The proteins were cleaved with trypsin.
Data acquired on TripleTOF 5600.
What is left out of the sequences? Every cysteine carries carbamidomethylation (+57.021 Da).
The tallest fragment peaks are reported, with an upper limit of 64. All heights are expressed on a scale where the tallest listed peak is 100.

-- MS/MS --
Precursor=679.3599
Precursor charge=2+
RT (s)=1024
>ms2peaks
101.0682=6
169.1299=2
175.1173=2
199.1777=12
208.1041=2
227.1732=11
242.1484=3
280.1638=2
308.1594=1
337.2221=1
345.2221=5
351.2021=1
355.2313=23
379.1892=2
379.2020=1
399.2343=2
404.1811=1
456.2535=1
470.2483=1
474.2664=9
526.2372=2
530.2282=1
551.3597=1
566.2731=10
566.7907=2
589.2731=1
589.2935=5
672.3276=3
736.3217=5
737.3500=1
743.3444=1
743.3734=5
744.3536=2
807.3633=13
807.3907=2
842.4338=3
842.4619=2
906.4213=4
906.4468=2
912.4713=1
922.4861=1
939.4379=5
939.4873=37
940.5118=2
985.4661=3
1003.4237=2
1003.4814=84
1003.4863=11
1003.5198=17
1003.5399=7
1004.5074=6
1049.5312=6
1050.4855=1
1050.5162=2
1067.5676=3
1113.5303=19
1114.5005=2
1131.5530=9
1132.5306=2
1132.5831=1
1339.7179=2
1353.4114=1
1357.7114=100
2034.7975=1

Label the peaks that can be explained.
| m/z | ion |
|---|---|
| 1357.71 | parent |
| 939.49 | y(9)-CH4SO |
| 355.23 | b(3) |
| 1113.53 | y(10)-H2O |
| 807.36 | y(7) |
| 199.18 | a(2) |
| 227.17 | b(2) |
| 1003.49 | y(9) |
| 566.27 | y(10) 2+ |
| 474.27 | y(4) |
| 1131.55 | y(10) |
| 589.29 | y(5) |
| 736.32 | y(6) |
| 345.22 | y(3) |
| 842.43 | y(8)-CH4SO |
| 672.33 | y(6)-CH4SO |
| 985.47 | y(9)-H2O |
| 906.45 | y(8) |
| 1114.50 | y(10)-NH3 |
| 175.12 | y(1) |
| 337.22 | b(3)-H2O |
| 551.36 | b(5) |
| 404.18 | y(7) 2+ |
| 456.25 | y(4)-H2O |
| 530.23 | int. PVAM[+15.9949]D |

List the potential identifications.
LIQPVAM[+15.9949]DEGLR
Est. probability: 99%
Could also be: -

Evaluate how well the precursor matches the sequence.
Calculation gives m/z 679.3608, hence an error of -1.4 ppm.

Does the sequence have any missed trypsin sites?
Missed cleavages: none.

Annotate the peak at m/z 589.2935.
The annotation at m/z 589.2935 is y(5), which stands for the last 5 residues (DEGLR), charge 1+.

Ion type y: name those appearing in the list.
y1, y3, y4, y5, y6, y7, y8, y9 and y10.